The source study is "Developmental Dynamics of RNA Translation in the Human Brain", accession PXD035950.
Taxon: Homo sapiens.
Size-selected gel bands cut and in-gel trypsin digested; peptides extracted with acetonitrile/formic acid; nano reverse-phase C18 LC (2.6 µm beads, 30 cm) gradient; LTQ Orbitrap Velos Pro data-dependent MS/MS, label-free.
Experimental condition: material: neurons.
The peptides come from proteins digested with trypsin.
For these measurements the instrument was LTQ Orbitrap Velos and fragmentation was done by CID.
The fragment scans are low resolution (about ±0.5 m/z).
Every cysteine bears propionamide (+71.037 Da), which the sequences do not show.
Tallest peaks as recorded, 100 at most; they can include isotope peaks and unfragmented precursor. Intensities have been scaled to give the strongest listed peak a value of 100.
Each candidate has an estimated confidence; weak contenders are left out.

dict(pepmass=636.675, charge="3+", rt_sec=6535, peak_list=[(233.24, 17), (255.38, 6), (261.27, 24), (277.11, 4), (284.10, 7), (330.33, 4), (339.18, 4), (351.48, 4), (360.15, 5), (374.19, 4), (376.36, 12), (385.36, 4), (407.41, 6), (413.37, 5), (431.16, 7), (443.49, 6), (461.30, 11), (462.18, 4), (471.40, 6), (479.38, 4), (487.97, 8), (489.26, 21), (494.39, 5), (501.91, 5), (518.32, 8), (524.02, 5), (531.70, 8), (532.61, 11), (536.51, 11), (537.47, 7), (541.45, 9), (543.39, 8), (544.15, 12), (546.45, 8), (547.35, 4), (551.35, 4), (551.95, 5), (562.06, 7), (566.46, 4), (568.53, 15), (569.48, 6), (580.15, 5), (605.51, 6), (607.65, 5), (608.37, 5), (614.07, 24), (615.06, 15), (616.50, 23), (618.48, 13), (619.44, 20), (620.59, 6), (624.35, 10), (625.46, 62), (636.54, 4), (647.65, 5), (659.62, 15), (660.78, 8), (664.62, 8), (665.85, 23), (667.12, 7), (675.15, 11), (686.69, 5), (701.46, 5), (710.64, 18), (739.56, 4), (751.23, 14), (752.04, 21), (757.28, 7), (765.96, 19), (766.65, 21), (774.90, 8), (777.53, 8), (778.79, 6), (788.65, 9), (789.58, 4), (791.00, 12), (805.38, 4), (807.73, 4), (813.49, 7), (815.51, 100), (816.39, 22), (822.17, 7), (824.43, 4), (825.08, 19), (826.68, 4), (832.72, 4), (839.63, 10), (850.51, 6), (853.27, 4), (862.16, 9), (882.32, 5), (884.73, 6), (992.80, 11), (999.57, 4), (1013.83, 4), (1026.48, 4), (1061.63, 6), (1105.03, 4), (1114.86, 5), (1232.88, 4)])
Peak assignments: a2 at 233.24; b2 at 261.27; y3 at 407.41; a4 at 461.30; y8-H2O++ at 487.97; b4 at 489.26; y4 at 536.51; b11-H2O++ at 614.07; y10-H2O++ at 616.50; y10++ at 625.46; b6 at 659.62; b6 13C at 660.78; y5 at 664.62; y11++ at 675.15; y12++ at 710.64; y6 at 777.53; b7 at 788.65; b7 13C at 789.58; y14-H2O++ at 815.51; y8 at 992.80
First choice: LFVEAVEQNTLQEFLK (0.99)
Modifications: none; Chemical formula: C88H138N20O27; Monoisotopic mass: 1907.0040 Da; Matched intensity: 40%; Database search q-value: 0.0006; Observed mass: 1907.003 Da; Residues whose order the peaks leave open: L1-F2, V3-E4, N9-T10, F14-K16